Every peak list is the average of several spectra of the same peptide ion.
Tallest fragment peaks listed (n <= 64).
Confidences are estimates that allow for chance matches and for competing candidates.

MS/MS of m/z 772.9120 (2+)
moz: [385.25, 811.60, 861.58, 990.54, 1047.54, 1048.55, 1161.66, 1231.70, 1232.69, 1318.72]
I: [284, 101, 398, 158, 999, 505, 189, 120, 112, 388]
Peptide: LLSALGESSISGAPDK (probable)
Formula: C66H113N17O25 | Calculated monoisotopic mass: 1543.8094 Da | Backbone bonds with an ion: 6 of 15 | Order taken from the database: S8-K16
Ion assignments: 385.25 -> b4, 861.58 -> y9, 990.54 -> y10, 1047.54 -> y11, 1048.55 -> y11 13C, 1231.70 -> y13, 1232.69 -> y13 13C, 1318.72 -> y14

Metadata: The specimen is from Zea mays. Tandem mass spectra were obtained by HCD. Fragment masses are of low resolution, good to about 0.5 m/z.